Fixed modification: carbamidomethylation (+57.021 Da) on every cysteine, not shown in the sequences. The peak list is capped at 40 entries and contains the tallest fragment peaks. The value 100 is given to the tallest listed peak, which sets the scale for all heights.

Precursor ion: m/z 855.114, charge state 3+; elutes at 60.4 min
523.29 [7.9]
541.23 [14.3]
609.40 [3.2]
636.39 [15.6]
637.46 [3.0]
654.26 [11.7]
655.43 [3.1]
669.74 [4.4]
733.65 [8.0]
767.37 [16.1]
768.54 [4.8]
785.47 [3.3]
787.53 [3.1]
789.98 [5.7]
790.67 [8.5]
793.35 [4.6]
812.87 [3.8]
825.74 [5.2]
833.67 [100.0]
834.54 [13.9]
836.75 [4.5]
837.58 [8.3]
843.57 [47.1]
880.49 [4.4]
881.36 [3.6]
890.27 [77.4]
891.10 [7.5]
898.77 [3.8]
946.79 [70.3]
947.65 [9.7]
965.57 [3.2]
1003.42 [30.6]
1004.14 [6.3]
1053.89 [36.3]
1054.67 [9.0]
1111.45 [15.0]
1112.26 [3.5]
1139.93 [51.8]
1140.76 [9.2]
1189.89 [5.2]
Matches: {"EGVGDTLLISLQDVTREQLGYEK": "confident, 99%"}
Modified residues: none
Molecular formula: C111H183N29O40
Calculated monoisotopic mass: 2562.3177 Da
Share of listed intensity explained: 68%
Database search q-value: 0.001
Neutral mass: 2562.320 Da
Residues whose order the peaks leave open: E1-V3, Q12-Q18, L19-K23
Annotation: y5 at 609.40, b7-18 at 654.26, b7-18 isotope at 655.43, y12^2 at 733.65, b8-18 at 767.37, b8-18 isotope at 768.54, b8 at 785.47, y13^2 at 789.98, y14^2 at 833.67, b9-18 at 880.49, y15^2 at 890.27, y16^2 at 946.79, y17^2 at 1003.42, y18^2 at 1053.89, y19^2 at 1111.45, y20^2 at 1139.93

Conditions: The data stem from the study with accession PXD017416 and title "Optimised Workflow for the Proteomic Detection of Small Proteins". Species: Bacillus subtilis subsp. subtilis str. 168. Conditions of this sample: strain: 168 trp+; material: cells (intracellular proteins); extract: Lys-C digest; method: LTQ Orbitrap Elite, CID. Fragmentation technique: CID. Low-resolution MS/MS; allow 0.5 m/z on fragment masses.